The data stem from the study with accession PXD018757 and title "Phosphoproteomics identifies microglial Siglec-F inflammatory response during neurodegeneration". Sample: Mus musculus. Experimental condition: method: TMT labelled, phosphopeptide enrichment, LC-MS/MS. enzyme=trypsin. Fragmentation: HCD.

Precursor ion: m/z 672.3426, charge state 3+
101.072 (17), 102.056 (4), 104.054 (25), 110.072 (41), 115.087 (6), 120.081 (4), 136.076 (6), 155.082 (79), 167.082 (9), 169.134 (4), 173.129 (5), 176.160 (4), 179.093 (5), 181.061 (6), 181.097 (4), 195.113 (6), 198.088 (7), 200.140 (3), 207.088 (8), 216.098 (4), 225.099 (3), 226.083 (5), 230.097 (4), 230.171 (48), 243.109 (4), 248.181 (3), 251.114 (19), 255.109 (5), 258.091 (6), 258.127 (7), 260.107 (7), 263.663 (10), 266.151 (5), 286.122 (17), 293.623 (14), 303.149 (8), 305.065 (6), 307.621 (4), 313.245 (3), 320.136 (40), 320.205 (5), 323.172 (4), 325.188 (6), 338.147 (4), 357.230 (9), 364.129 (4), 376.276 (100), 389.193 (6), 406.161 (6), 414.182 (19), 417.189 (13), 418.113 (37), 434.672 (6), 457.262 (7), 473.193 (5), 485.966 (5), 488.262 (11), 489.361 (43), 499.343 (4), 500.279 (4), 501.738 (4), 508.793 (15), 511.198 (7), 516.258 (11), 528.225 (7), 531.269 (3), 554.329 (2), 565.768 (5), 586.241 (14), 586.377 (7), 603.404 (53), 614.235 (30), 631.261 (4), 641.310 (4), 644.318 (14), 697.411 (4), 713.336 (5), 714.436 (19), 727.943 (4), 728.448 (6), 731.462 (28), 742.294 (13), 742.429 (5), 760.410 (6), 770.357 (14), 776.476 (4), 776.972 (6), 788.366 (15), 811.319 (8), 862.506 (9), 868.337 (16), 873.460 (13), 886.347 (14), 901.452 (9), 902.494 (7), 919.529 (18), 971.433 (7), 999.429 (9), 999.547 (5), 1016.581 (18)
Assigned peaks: 376.276 [y1 +K[+229.1629]]; 489.361 [y2 +L]; 603.404 [y3 +N]; 731.462 [y4 +Q]; 862.506 [y5 +M]; 919.529 [y6 +G]; 1016.581 [y7 +P]; 508.793 [y7²⁺]; 251.114 [b2 +[+42.0106]-AH]; 418.113 [b3 +S[+79.9663]]; 614.235 [b5 +PV]; 307.621 [b5²⁺]; 742.294 [b6 +Q]; 886.347 [b8 +SG]; 999.429 [b9 +L]; 586.377 [y3-NH3]; 714.436 [y4-NH3]; 902.494 [y6-NH3]; 999.547 [y7-NH3]; 500.279 [y7-NH3²⁺]; 320.136 [b3-H3PO4]; 417.189 [b4-H3PO4]; 516.258 [b5-H3PO4]; 644.318 [b6-H3PO4]; 811.319 [b7-H2O]; 406.161 [b7-H2O²⁺]; 788.366 [b8-H3PO4]; 868.337 [b8-H2O]; 434.672 [b8-H2O²⁺]; 901.452 [b9-H3PO4]; 586.241 [a5]; 971.433 [a9]; 155.082 [internal-PG]; 198.088 [internal-QS-H2O]; 216.098 [internal-QS]; 243.109 [internal-QN]; 260.107 [internal-MQ]; 286.122 [internal-PGM]; 305.065 [internal-HS[+79.9663]]; 325.188 [internal-PVQ]; 364.129 [internal-S[+79.9663]PV]; 414.182 [internal-PGMQ]; 528.225 [internal-PGMQN]; 641.310 [internal-PGMQNL]; 101.072 [immonium Q]; 104.054 [immonium M]; 110.072 [immonium H]; 230.171 [cleaved tag]
Putative peptide: [+42.0106]-AHS[+79.9663]PVQSGLPGMQNLK[+229.1629]
Certainty: 99%
Modified residues: acetylation on the N-terminus, phosphorylation on S3 and a TMT 6/10/11-plex tag on K16
Explained intensity: 75%
Bonds covered: 12 of 15
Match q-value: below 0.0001
Protein match: Serine/threonine-protein kinase 24 (Stk24, Q99KH8)
Position in protein: 2-17
Protein's organism: Mus musculus
Residues the ladder does not order: A1-H2, P4-V5, S7-G8